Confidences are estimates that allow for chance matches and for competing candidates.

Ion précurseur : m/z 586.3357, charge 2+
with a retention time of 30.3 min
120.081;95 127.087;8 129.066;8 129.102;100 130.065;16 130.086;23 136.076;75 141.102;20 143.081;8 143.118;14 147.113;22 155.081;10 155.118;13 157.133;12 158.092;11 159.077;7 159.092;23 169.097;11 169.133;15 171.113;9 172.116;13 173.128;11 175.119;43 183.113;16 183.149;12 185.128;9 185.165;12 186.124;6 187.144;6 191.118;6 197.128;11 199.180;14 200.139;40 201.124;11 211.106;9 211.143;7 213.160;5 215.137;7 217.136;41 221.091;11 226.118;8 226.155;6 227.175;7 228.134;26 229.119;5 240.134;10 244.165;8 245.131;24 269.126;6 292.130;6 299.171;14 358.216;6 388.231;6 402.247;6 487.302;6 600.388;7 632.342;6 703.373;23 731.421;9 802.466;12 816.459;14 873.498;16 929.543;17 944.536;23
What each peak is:
158.092  y1-NH3
175.119  y1
200.139  a2
211.106  b2-NH3
228.134  b2
299.171  b3
388.231  y4
487.302  y5
600.388  y6
731.421  y7
802.466  y8
873.498  y9
944.536  y10
First choice: NLAAAMLVGGVR
Confidence: near certain
Runners-up: none in contention
PTMs: none
Error: +2.2 ppm
Share of listed intensity explained: 21%
Backbone bonds with an ion: 8 of 11
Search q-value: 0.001
Residues the ladder does not order: N1-L2, G9-V11

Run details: Experimental condition: organism: polyphosphate accumulating organism enrichment (Ca. Accumulibacter, Dechloromonas); material: extracellular polymeric substances of enrichment biomass; treatment: 13C-acetate labelling; medium: mineral medium with acetate and yeast extract; setting: anaerobic-aerobic sequencing batch reactor, end of aerobic phase; extract: alkaline EPS extraction (0.1 M NaOH, 80 °C). Proteolysis: trypsin. Measured on Q Exactive (HCD).